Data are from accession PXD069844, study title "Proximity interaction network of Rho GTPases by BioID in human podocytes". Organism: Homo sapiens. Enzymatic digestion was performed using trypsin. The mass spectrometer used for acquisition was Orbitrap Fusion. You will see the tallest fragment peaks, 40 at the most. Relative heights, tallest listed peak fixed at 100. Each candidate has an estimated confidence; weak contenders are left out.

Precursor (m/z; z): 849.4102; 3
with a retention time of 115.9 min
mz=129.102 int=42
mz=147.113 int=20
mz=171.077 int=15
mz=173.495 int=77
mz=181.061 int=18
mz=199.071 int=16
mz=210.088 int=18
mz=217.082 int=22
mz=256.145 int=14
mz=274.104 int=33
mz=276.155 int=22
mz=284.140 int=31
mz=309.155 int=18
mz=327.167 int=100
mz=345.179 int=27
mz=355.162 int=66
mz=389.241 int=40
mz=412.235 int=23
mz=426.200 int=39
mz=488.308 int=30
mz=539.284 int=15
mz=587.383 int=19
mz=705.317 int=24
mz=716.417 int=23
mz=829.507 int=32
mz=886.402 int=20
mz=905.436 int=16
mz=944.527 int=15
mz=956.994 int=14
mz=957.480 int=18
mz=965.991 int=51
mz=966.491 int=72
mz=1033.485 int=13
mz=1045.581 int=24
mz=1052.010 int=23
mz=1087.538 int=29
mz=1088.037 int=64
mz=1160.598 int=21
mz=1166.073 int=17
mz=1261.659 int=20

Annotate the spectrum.
y1 (147.113); y2 (276.155); y3 (389.241); y4 (488.308); y5 (587.383); y6 (716.417); y7 (829.507); y8 (944.527); y9 (1045.581); y10 (1160.598); y11 (1261.659); y16++ (965.991); y18++ (1052.010); y19++ (1087.538); b2 (217.082); b3 (274.104); y1-H2O (129.102); y16-H2O++ (956.994); y16-NH3++ (957.480); b2-H2O (199.071); b4-H2O (355.162); b5-H2O (426.200); int. PW-CO (256.145); int. PW (284.140); int. PWK (412.235); y16++ isotope (966.491); y19++ isotope (1088.037)

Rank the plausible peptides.
ESGVAGDPWKEETDTDLEVVLEK [secure, 99%]

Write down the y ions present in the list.
y1, y2, y3, y4, y5, y6, y7, y8, y9, y10, y11, y16, y18 and y19.

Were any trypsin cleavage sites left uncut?
1, namely after K10.

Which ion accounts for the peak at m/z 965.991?
m/z 965.991 is due to y16++, that is, the last 16 residues (PWKEETDTDLEVVLEK), charge 2+.

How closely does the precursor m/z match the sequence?
Theoretical m/z = 849.4097, thus error = +0.6 ppm.